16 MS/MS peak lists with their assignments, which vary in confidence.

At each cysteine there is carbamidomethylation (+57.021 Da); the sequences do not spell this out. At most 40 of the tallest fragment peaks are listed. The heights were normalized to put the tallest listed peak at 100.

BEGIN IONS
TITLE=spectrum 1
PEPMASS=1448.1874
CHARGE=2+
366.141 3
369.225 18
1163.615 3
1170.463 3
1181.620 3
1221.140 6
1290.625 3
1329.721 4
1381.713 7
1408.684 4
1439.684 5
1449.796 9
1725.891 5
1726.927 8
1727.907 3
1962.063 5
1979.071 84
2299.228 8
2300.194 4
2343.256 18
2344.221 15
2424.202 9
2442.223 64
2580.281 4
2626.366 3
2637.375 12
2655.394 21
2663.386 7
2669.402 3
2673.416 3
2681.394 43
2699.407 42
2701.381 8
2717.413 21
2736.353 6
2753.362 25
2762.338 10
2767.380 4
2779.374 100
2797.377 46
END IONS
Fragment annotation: y3 = 369.225 | b10 = 1170.463 | precursor-NH3++ = 1439.684 | y18 = 1725.891 | y20-NH3 = 1962.063 | y20 = 1979.071 | y24-H3PO4 = 2343.256 | y24-NH3 = 2424.202
Possible identities:
1. TVSS[Phospho]PPTS[Phospho]PRPGSAATVSASTSNIIPPR 25%
2. T[Phospho]VSSPPTS[Phospho]PRPGSAATVSASTSNIIPPR 15%
3. T[Phospho]VSS[Phospho]PPTSPRPGSAATVSASTSNIIPPR 5%

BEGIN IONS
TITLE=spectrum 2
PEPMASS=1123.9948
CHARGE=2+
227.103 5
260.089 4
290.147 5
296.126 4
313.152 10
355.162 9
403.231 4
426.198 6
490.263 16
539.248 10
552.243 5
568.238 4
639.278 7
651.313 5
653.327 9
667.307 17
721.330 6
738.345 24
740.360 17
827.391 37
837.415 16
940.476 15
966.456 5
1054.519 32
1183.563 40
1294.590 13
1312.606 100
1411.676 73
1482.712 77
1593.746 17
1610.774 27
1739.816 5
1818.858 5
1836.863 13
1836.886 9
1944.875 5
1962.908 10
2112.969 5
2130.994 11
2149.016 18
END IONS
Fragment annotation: int PE = 227.103 | y2 = 290.147 | b4-H3PO4 = 313.152 | int PEQ = 355.162 | y3 = 403.231 | int PEQA = 426.198 | y4 = 490.263 | b6-H3PO4 = 539.248 | y5 = 653.327 | b7-H3PO4 = 667.307 | b8-H3PO4 = 738.345 | y6 = 740.360 | y7 = 827.391 | b9-H3PO4 = 837.415 | y8 = 940.476 | b10-H3PO4 = 966.456 | y9 = 1054.519 | y10 = 1183.563 | y11-H2O = 1294.590 | y11 = 1312.606 | y12 = 1411.676 | y13 = 1482.712 | y14-NH3 = 1593.746 | y14 = 1610.774 | y15 = 1739.816 | y16-H2O = 1818.858 | y16 = 1836.863 | y18-H3PO4 = 1962.908
Possible identities:
1. VSGS[Phospho]PEQAVEENLSSYSLDR 90%
2. VS[Phospho]GSPEQAVEENLSSYSLDR 10%
Protein: Transforming acidic coiled-coil-containing protein 3 (TACC3, Q9Y6A5)
Order not fixed by the main ion series: V1-S4, D19-R20

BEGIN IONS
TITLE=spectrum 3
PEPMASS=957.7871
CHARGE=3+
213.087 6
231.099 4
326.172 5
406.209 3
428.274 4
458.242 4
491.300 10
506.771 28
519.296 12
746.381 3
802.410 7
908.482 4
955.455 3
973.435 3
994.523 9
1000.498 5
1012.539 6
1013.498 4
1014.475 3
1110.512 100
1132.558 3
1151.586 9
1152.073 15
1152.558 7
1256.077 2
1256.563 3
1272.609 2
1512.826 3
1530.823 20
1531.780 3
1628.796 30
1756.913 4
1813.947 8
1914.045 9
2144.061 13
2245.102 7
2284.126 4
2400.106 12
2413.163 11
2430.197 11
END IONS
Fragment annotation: b2-H2O = 213.087 | b2 = 231.099 | b3-H2O = 326.172 | int PPGPG = 406.209 | y3 = 428.274 | y8-H3PO4++ = 458.242 | y9-H3PO4++ = 506.771 | int PPGPGI = 519.296 | y9-H3PO4 = 1012.539 | y9 = 1110.512 | y24-NH3++ = 1256.077 | y15-H3PO4 = 1530.823 | y15 = 1628.796 | y17-H3PO4 = 1756.913 | y18-H3PO4 = 1813.947 | y21-H3PO4 = 2144.061 | y22-H3PO4 = 2245.102 | y23 = 2400.106 | y24-H3PO4 = 2430.197
Possible identities:
1. ETIQGTGSWGPEPPGPGIPPAYSS[Phospho]PRR 70%
2. ETIQGTGSWGPEPPGPGIPPAYS[Phospho]SPRR 15%
Protein: Sentrin-specific protease 3 (SENP3, Q9H4L4)

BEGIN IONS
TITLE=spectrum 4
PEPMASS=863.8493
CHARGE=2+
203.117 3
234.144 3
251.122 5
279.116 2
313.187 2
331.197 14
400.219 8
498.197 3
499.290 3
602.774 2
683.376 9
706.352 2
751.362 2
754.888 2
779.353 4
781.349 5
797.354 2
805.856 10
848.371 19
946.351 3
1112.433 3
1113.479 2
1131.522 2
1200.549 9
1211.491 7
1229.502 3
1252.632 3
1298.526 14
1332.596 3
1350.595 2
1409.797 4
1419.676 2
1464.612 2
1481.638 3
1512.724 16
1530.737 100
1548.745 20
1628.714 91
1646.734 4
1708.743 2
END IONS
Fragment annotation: y2 = 234.144 | a2 = 251.122 | b2 = 279.116 | y3-H2O = 313.187 | y3 = 331.197 | y4-H3PO4 = 400.219 | y4 = 498.197 | y5-H3PO4 = 499.290 | y7-H3PO4 = 683.376 | b6 = 779.353 | y7 = 781.349 | b7-H3PO4 = 848.371 | b7 = 946.351 | b9-H2O = 1112.433 | b10-H3PO4 = 1131.522 | b10-H2O = 1211.491 | b10 = 1229.502 | b11-H3PO4 = 1298.526 | y12-H3PO4 = 1350.595 | y13-H3PO4 = 1481.638
Possible identities:
1. FMEQSRS[Phospho]PSVS[Phospho]PSK 95%
Protein: Syndetin (VPS50, Q96JG6)
Order not fixed by the main ion series: F1-M2, E3-R6, P8-V10, S13-K14

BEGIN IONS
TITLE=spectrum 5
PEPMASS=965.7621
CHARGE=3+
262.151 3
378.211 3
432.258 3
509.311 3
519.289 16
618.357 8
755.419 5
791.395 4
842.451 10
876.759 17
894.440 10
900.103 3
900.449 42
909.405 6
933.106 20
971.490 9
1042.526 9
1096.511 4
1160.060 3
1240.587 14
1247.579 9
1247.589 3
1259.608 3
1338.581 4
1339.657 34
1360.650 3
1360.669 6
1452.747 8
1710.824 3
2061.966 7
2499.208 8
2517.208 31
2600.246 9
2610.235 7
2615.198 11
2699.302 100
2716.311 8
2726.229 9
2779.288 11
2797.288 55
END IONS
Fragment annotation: y2 = 262.151 | y7++ = 378.211 | y4 = 432.258 | b5-H3PO4 = 509.311 | y5 = 519.289 | y6 = 618.357 | y7 = 755.419 | y15-H3PO4++ = 791.395 | y8 = 842.451 | precursor-H3PO4+++ = 933.106 | y9 = 971.490 | y10 = 1042.526 | y21-H3PO4++ = 1160.060 | y12-H3PO4 = 1240.587 | b11-H3PO4 = 1247.579 | y12 = 1338.581 | y13-H3PO4 = 1339.657 | b12-H3PO4 = 1360.669 | y14-H3PO4 = 1452.747 | y16-H3PO4 = 1710.824 | y19-H3PO4 = 2061.966 | y23-H3PO4 = 2517.208 | y23 = 2615.198
Possible identities:
1. VT[Phospho]PTKESYTEEIVS[Phospho]EAESHVSGISR 90%
2. VTPT[Phospho]KESYTEEIVS[Phospho]EAESHVSGISR 5%
Protein: Deoxynucleotidyltransferase terminal-interacting protein 2 (DNTTIP2, Q5QJE6)
Order not fixed by the main ion series: V1-T2, P3-V13, S14-E15, G22-I23, S24-R25

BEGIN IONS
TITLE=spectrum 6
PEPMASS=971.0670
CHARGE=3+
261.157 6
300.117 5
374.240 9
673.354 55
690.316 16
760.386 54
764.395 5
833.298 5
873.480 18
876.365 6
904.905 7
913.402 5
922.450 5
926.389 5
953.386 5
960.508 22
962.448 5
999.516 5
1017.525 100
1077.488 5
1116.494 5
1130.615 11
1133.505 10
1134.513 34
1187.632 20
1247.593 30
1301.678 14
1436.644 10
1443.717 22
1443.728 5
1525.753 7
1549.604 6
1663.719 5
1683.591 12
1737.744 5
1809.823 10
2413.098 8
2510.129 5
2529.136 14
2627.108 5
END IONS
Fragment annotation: y2 = 261.157 | y3 = 374.240 | y6 = 673.354 | y7 = 760.386 | y8 = 873.480 | y9 = 960.508 | y10-H2O = 999.516 | y10 = 1017.525 | y11 = 1130.615 | y12 = 1187.632 | y13 = 1301.678 | y24 = 2529.136
Possible identities:
1. SS[Phospho]QGTESGKDS[Phospho]EQENGLGSLSPSDLNK 15%
2. SS[Phospho]QGTES[Phospho]GKDSEQENGLGSLSPSDLNK 10%
3. SSQGT[Phospho]ESGKDS[Phospho]EQENGLGSLSPSDLNK 10%
4. S[Phospho]SQGTESGKDS[Phospho]EQENGLGSLSPSDLNK 10%

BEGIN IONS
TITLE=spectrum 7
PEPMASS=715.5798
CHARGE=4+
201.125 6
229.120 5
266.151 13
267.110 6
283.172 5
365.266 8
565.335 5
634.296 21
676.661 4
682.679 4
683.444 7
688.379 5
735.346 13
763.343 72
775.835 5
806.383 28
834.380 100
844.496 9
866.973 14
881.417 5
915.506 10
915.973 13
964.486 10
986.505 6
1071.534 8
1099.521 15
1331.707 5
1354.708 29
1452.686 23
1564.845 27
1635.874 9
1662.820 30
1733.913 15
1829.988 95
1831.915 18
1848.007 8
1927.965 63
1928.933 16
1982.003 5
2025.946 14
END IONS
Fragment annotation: int APP = 266.151 | y4++ = 283.172 | y4 = 565.335 | b5 = 634.296 | a6 = 735.346 | b6 = 763.343 | y13++ = 775.835 | a7 = 806.383 | b7 = 834.380 | y7-H3PO4 = 844.496 | y18-H3PO4++ = 964.486 | a10 = 1071.534 | b10 = 1099.521 | y13-H3PO4 = 1452.686 | y15-H3PO4 = 1662.820 | y18-H3PO4 = 1927.965 | y18 = 2025.946
Possible identities:
1. RDFTNEAPPAPLPDASAS[Phospho]PLS[Phospho]PHRR 60%
2. RDFTNEAPPAPLPDAS[Phospho]ASPLS[Phospho]PHRR 20%
3. RDFTNEAPPAPLPDAS[Phospho]AS[Phospho]PLSPHRR 5%
Protein: Myosin phosphatase Rho-interacting protein (MPRIP, Q6WCQ1)

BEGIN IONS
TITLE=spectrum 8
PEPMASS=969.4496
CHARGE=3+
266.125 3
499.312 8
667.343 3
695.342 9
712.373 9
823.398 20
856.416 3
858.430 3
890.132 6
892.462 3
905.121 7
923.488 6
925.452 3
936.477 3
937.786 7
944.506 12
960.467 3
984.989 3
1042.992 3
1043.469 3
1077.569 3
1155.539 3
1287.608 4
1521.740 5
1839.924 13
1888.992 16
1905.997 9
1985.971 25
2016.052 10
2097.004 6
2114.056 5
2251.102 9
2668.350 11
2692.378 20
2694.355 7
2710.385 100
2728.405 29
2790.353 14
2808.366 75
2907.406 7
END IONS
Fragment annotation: y4 = 499.312 | a6 = 667.343 | b6 = 695.342 | y13-H3PO4++ = 712.373 | b7 = 823.398 | b21-H3PO4++ = 1155.539 | b12-H3PO4 = 1287.608 | y13 = 1521.740 | y18-H3PO4 = 1985.971 | y19-H3PO4 = 2114.056 | y20-H3PO4 = 2251.102
Possible identities:
1. LEDSLHQPLQGS[Phospho]PTRPAS[Phospho]AFDRPAR 35%
2. LEDSLHQPLQGS[Phospho]PT[Phospho]RPASAFDRPAR 25%

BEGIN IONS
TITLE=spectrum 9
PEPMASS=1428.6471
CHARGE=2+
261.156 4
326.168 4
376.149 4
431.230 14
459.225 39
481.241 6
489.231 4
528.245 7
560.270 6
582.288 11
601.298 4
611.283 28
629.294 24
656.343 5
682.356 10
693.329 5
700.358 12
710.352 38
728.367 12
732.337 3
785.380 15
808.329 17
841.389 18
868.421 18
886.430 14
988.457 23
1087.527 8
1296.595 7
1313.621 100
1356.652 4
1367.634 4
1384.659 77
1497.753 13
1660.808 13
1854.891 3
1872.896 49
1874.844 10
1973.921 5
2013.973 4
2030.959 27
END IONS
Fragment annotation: y2 = 261.156 | int PDY = 376.149 | a4 = 431.230 | b4 = 459.225 | y4 = 481.241 | b5-H3PO4 = 528.245 | int PDYIA = 560.270 | y5 = 582.288 | b6-H3PO4 = 629.294 | y6 = 710.352 | b7-H3PO4 = 728.367 | int PEVFMQ = 732.337 | b8-H3PO4 = 785.380 | b7-H2O = 808.329 | y7 = 841.389 | b9-H3PO4 = 886.430 | y8 = 988.457 | y9 = 1087.527 | y11-NH3 = 1296.595 | y11 = 1313.621 | y12-NH3 = 1367.634 | y12 = 1384.659 | y13 = 1497.753 | y14 = 1660.808 | y16-H2O = 1854.891 | y16 = 1872.896 | y17 = 1973.921 | y18 = 2030.959
Possible identities:
1. [Gln->pyro-Glu]-QLAYS[Phospho]TVGTPDYIAPEVFMQTGYNK 85%
2. [Gln->pyro-Glu]-QLAYST[Phospho]VGTPDYIAPEVFMQTGYNK 10%
Protein: Serine/threonine-protein kinase 38-like (STK38L, Q9Y2H1)
Order not fixed by the main ion series: Q1-Y4, S5-V7, P10-D11, P15-E16, G22-Y23, N24-K25

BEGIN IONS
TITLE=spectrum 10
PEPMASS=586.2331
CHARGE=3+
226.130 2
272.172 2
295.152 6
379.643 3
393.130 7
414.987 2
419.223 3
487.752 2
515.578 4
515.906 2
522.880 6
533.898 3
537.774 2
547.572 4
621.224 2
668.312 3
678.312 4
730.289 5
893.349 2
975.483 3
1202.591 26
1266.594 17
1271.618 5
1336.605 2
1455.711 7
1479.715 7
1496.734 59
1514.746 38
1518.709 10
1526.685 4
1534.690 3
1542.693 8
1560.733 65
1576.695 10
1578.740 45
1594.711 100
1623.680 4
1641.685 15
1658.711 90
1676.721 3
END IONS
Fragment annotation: b2-H3PO4 = 226.130 | y2 = 272.172 | b6-H3PO4++ = 379.643 | b3-H3PO4 = 393.130 | b5-H3PO4 = 621.224 | y10-H3PO4++ = 668.312 | y9-CH4SO = 1202.591 | y9 = 1266.594
Possible identities:
1. S[Phospho]RS[Phospho]PMHYM[Oxidation]YRPR 90%
Protein: Zinc finger protein 638 (ZNF638, Q14966)
Order not fixed by the main ion series: S1-S3, P4-R10, P11-R12

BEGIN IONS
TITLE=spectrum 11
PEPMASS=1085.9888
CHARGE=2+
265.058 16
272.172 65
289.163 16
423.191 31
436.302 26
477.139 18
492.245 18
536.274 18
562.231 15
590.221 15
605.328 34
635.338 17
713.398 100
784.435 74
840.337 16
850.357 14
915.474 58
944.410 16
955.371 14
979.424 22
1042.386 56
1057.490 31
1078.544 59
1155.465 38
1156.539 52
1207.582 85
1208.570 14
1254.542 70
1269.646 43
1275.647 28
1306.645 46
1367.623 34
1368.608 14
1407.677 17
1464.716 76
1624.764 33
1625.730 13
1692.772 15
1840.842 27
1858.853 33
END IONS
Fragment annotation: y2 = 272.172 | int PS[Phospho]PD = 477.139 | int PS[Phospho]PDI = 590.221 | y7 = 840.337 | y9-H3PO4 = 944.410 | y9 = 1042.386 | y10-H3PO4 = 1057.490 | y10 = 1155.465 | y11 = 1254.542 | y12-H3PO4 = 1269.646 | y12 = 1367.623 | y15 = 1692.772 | y17-H3PO4 = 1858.853
Possible identities:
1. LTPS[Phospho]PDIIVLSDNEASS[Phospho]PR 60%
2. LT[Phospho]PSPDIIVLSDNEASS[Phospho]PR 25%
Protein: Transcriptional repressor p66-beta (GATAD2B, Q8WXI9)

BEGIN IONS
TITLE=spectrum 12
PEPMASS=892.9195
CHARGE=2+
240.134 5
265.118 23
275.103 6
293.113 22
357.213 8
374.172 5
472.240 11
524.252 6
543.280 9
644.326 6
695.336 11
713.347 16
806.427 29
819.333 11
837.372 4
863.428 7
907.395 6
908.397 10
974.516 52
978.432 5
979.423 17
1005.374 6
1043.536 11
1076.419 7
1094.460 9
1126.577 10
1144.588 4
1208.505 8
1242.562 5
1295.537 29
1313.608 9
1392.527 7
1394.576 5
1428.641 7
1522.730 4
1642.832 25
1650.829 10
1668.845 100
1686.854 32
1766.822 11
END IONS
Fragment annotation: b2-H2O = 240.134 | b3 = 357.213 | b4 = 472.240 | b5 = 543.280 | b6 = 644.326 | b7-H3PO4 = 713.347 | y8 = 806.427 | y10 = 974.516 | b9 = 979.423 | y11-H3PO4 = 1043.536 | y12-H3PO4 = 1144.588 | y12 = 1242.562 | y13 = 1313.608 | y14 = 1428.641
Possible identities:
1. KEVDATS[Phospho]PAPSTSSTVK 90%
Protein: Gamma-interferon-inducible protein 16 (IFI16, Q16666)
Order not fixed by the main ion series: K1-V3, P8-A9, P10-K17

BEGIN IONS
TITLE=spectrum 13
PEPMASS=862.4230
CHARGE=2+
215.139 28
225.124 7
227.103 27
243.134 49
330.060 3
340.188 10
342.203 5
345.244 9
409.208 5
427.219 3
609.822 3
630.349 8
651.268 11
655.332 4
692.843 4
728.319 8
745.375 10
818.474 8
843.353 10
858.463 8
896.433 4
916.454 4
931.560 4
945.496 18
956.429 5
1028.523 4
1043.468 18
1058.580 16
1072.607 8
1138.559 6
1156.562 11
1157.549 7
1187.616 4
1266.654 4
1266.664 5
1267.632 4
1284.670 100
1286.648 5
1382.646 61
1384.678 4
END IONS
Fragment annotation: a2 = 215.139 | b2-H2O = 225.124 | int PE = 227.103 | b2 = 243.134 | int PEL = 340.188 | b3 = 342.203 | int PELS = 427.219 | y6-H3PO4 = 630.349 | int PELSLD = 655.332 | y6 = 728.319 | y7-H3PO4 = 745.375 | y7 = 843.353 | y8-H3PO4 = 858.463 | y9-H3PO4 = 945.496 | y8 = 956.429 | y9 = 1043.468 | y10-H3PO4 = 1058.580 | y10 = 1156.562 | y11-H3PO4 = 1187.616 | y12-H3PO4 = 1284.670 | y12 = 1382.646
Possible identities:
1. ELVPELSLDTGT[Phospho]LEK 65%
2. ELVPELSLDT[Phospho]GTLEK 35%
Protein: Copper-transporting ATPase 1 (ATP7A, Q04656)

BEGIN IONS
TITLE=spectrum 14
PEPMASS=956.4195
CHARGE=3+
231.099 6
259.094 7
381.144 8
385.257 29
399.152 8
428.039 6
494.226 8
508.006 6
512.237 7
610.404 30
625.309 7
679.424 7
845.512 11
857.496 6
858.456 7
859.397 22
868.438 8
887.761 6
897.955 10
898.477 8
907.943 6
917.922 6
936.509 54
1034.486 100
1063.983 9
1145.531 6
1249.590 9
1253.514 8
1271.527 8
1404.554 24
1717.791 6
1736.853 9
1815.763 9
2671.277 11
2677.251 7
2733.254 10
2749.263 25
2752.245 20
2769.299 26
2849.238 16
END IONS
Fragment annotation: a2 = 231.099 | b2 = 259.094 | y3 = 385.257 | b4-H2O = 399.152 | b5-H2O = 512.237 | y5 = 610.404 | y6-H3PO4 = 679.424 | y16-H3PO4++ = 868.438 | y8-H3PO4 = 936.509 | y8 = 1034.486 | y19-H3PO4++ = 1063.983 | y9-NH3 = 1145.531 | y10 = 1249.590 | b12-H2O = 1271.527 | b17-H2O = 1815.763
Possible identities:
1. EEASLLSHS[Phospho]PGTSNQSQPCS[Phospho]PKPIR 60%
2. EEASLLS[Phospho]HSPGTSNQSQPCS[Phospho]PKPIR 20%
Protein: mRNA (2'-O-methyladenosine-N(6)-)-methyltransferase (PCIF1, Q9H4Z3)

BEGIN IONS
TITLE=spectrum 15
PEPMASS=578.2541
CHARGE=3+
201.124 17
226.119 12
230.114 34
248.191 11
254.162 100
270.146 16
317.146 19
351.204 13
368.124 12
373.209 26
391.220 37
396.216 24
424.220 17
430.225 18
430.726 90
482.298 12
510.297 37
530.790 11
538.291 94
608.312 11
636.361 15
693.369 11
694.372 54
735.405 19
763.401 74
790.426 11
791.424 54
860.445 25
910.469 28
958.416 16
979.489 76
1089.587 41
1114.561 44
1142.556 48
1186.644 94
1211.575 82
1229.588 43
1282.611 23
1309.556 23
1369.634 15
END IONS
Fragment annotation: int PQ = 226.119 | y3-H3PO4 = 230.114 | b2 = 254.162 | y4-H3PO4 = 317.146 | b3-H2O = 373.209 | b3 = 391.220 | a4 = 510.297 | b4 = 538.291 | a6 = 735.405 | b6 = 763.401 | b7 = 910.469 | b8-H2O = 979.489 | b9-H2O = 1142.556 | b10-H2O = 1229.588
Possible identities:
1. RPHFPQFSYSASGT[Phospho]A 30%
2. RPHFPQFSYSAS[Phospho]GTA 25%
3. RPHFPQFS[Phospho]YSASGTA 25%
4. RPHFPQFSYS[Phospho]ASGTA 15%
Protein: RAC-alpha serine/threonine-protein kinase (AKT1, P31749)

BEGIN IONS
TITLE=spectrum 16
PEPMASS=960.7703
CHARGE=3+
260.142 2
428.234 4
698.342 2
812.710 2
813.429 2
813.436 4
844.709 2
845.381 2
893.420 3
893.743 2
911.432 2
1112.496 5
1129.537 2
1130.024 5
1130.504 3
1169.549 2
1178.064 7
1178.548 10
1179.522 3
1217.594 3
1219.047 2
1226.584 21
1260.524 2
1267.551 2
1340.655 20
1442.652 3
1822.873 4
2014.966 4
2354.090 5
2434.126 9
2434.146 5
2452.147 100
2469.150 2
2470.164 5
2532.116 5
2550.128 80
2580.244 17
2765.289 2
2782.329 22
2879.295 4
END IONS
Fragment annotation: int MK = 260.142 | b4 = 428.234 | y7 = 813.429 | y20-H2O++ = 1112.496 | y22-H3PO4++ = 1129.537 | b12 = 1169.549 | y23-H3PO4++ = 1178.064 | y11-NH3 = 1226.584 | y12 = 1340.655 | b15-H3PO4 = 1442.652 | y19-H3PO4 = 2014.966 | y24-H3PO4 = 2452.147 | y24-H2O = 2532.116 | y24 = 2550.128 | y25-H3PO4 = 2580.244
Possible identities:
1. AMKPPGGESSNLFGS[Phospho]PEEATPSSRPNR 80%

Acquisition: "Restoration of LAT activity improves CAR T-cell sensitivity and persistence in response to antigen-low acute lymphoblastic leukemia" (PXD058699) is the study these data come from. Sampled organism(s): Homo sapiens. Cleavage enzyme: trypsin. Measurements were performed with Q Exactive HF-X as the instrument. The software merged each recognised isotope cluster into one peak at charge 1.